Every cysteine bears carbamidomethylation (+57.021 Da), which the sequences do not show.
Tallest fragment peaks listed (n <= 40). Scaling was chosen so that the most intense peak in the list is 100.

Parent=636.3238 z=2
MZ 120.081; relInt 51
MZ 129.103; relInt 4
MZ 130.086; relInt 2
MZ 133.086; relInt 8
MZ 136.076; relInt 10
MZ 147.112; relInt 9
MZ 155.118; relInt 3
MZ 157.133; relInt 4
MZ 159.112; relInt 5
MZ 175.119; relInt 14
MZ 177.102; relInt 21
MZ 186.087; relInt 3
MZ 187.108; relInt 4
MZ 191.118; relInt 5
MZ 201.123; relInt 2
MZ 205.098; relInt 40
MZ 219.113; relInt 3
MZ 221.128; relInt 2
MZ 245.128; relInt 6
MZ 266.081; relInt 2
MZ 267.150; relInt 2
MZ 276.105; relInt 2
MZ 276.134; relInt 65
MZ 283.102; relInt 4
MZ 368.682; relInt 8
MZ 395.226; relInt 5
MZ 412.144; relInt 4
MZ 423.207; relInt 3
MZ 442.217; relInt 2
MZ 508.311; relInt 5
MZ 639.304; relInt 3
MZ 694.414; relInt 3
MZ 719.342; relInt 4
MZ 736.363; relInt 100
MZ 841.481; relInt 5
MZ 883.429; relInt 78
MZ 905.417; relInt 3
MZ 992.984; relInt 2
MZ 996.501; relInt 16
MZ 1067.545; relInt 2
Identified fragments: {"Imm-F": 120.081, "y1": 175.119, "a2": 177.102, "FA-CO internal": 191.118, "b2": 205.098, "FA internal": 219.113, "FP internal": 245.128, "b3": 276.134, "y6++": 368.682, "y7++": 442.217, "y5": 639.304, "y6-NH3": 719.342, "y6": 736.363, "y7": 883.429, "y8": 996.501, "y9": 1067.545}
Suggested sequence: GFAIFPFTSER
Assignment confidence: confident, 99%
PTMs: none; Formula: C61H86N14O16; Calculated mass: 1270.6346 Da; Backbone bonds with an ion: 6 of 10; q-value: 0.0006

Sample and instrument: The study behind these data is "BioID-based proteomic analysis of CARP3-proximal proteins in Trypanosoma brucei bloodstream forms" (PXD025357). Source organism: Trypanosoma brucei. Experimental condition: material: cells; time: bloodstream form. Cleaved with trypsin. The mass spectrometer used for acquisition was Q Exactive. Peaks come from MaxQuant's processed lists, in which most multiply charged fragments are given as 1+.